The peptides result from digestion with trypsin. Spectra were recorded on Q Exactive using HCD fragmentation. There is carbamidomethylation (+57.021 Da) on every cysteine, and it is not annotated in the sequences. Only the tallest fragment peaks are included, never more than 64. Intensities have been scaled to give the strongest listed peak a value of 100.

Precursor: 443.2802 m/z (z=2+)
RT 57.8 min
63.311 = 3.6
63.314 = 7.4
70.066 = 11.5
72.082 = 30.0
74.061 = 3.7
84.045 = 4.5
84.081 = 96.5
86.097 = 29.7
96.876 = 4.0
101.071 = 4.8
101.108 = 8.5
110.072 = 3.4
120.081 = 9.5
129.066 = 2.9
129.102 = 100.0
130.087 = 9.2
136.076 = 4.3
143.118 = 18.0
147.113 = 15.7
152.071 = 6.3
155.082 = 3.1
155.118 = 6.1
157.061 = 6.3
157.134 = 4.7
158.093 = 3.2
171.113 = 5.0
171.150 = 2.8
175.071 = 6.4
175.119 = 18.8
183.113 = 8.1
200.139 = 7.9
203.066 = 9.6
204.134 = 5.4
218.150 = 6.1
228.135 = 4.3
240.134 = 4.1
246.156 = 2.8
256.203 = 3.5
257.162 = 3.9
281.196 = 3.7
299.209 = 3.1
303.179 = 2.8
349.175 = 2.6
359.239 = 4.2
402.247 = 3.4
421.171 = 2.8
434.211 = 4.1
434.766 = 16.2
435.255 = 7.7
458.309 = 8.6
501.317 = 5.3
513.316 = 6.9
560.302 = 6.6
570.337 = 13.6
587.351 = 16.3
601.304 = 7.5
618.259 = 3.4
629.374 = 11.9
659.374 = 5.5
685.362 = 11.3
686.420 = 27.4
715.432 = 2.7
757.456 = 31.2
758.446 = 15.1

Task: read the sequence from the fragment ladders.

The precursor sits at m/z 443.2802 with charge 2+, so the neutral mass is 884.546 Da.

From the C-terminus, the y series, with water plus one proton (19.018) as its origin:
y1 175.119: +156.101 = R
y2 246.156: +71.037 = A
y3 359.239: +113.083 = L/I
y4 458.309: +99.070 = V
y5 587.351: +129.042 = E
y6 686.420: +99.069 = V
y7 757.456: +71.036 = A
From the end of the y ladder to the whole peptide (MH+): 128.10 = K

From the N-terminus, the b series, with one proton (1.007) as its origin:
b2 200.139: +199.132 = perhaps A + K (order unknown)
b3 299.209: +99.070 = V

With a calculated mass of 884.544 Da, KAVEVLAR is the matched peptide. Note that the steps do not separate L from I.

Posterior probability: 0.99
Marked peaks: 175.12 y1 | 246.16 y2 | 359.24 y3 | 458.31 y4 | 587.35 y5 | 686.42 y6 | 757.46 y7 | 200.14 b2 | 299.21 b3 | 158.09 y1-NH3 | 183.11 b2-NH3 | 281.20 b3-H2O | 101.11 a1 | 434.77 precursor-NH3++ | 72.08 imm(V) | 84.05 imm(E-H2O) | 84.08 imm(K-NH3) | 86.10 imm(L/I)